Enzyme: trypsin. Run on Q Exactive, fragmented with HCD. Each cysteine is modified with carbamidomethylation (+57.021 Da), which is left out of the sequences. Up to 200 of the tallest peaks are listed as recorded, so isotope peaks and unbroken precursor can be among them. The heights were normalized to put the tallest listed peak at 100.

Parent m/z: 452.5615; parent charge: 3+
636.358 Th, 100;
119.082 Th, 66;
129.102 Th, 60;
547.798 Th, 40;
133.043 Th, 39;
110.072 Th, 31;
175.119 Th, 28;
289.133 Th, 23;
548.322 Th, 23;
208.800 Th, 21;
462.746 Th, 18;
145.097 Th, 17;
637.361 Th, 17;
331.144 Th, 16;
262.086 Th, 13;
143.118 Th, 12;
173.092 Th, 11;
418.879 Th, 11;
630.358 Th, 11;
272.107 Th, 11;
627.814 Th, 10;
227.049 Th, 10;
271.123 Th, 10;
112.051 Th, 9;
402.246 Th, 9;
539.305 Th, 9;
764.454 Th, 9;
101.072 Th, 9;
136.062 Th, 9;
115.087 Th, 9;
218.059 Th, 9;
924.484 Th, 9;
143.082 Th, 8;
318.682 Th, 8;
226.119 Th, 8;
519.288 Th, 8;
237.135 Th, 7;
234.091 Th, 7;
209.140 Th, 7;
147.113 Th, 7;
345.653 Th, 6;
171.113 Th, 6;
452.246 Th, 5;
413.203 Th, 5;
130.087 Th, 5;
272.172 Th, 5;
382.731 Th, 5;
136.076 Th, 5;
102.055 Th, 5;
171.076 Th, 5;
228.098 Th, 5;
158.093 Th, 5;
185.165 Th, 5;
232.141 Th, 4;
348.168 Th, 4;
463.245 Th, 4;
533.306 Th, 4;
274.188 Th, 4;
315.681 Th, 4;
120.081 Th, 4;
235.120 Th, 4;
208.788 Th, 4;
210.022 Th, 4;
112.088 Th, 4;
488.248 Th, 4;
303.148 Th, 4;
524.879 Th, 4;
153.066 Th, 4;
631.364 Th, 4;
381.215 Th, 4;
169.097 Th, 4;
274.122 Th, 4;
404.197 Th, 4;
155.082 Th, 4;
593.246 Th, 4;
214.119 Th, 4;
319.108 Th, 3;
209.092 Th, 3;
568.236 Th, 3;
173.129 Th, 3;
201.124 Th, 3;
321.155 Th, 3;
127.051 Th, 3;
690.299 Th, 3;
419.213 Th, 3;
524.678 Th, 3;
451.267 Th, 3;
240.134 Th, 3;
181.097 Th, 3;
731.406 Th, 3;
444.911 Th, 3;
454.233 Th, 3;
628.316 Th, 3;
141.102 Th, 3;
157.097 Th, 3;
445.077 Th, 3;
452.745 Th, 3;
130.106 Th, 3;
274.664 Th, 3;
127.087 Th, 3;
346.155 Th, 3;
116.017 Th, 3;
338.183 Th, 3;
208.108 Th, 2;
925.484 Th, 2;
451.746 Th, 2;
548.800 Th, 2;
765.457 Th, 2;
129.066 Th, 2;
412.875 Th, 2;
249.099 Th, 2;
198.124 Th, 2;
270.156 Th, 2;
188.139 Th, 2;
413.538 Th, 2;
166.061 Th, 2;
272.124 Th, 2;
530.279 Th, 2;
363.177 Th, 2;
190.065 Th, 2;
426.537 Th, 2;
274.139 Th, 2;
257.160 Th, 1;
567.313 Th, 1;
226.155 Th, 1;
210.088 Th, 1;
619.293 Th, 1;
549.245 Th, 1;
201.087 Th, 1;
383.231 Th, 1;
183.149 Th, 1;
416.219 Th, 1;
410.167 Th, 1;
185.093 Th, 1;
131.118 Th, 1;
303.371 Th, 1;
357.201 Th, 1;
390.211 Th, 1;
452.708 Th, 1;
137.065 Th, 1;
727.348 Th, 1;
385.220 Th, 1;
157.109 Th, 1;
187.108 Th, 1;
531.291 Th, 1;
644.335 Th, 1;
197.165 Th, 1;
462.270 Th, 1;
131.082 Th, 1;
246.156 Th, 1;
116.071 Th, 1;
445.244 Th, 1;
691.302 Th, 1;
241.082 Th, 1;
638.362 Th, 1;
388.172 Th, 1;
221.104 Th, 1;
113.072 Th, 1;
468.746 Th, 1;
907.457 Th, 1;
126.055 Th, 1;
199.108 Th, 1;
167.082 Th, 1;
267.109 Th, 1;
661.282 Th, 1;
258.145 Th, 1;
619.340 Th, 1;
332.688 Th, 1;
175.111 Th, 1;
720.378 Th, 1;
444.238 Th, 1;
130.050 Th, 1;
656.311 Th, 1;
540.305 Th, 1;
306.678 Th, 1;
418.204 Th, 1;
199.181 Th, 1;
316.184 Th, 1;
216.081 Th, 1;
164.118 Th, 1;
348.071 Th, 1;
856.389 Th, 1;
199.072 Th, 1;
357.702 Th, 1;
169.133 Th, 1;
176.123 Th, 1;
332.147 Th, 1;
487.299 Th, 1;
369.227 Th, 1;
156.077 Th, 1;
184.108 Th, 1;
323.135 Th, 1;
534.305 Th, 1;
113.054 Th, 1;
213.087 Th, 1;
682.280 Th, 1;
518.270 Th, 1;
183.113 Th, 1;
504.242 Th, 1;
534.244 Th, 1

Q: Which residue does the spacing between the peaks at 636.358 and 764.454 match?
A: Delta = 128.096; match: lysine (K) (residue mass 128.095).

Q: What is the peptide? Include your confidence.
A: TCGLCKPHQVR [near certain]

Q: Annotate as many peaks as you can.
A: 175.12 (y1+ +R); 274.19 (y2+ +V); 402.25 (y3+ +Q); 539.31 (y4+ +H); 270.16 (y4++); 636.36 (y5+ +P); 318.68 (y5++); 764.45 (y6+ +K); 382.73 (y6++); 924.48 (y7+ +C); 462.75 (y7++); 519.29 (y8++ +L); 547.80 (y9++ +G); 627.81 (y10++ +C); 418.88 (y10+++); 262.09 (b2+ +TC); 319.11 (b3+ +G); 157.11 (y1-H2O+); 158.09 (y1-NH3+); 257.16 (y2-NH3+); 385.22 (y3-NH3+); 907.46 (y7-NH3+); 454.23 (y7-NH3++); 234.09 (a2+); 331.14 (internal CGL); 363.18 (internal PHQ); 101.07 (Q immonium); 110.07 (H immonium); 112.09 (R-NH3 immonium); 133.04 (C(cam) immonium); 176.12 (y1+ iso1); 332.15 (internal CGL iso1); 383.23 (y6++ iso1); 419.21 (y10+++ iso1); 463.25 (y7++ iso1); 540.31 (y4+ iso1); 628.32 (y10++ iso1); 637.36 (y5+ iso1); 638.36 (y5+ iso2); 765.46 (y6+ iso1); 925.48 (y7+ iso1)
Another precursor seems to contribute: TATPATVSR (2+, m/z 452.25): 173.09 (b2+); 274.14 (b3+); 462.27 (y4+); 533.31 (y5+); 630.36 (y6+); 731.41 (y7+)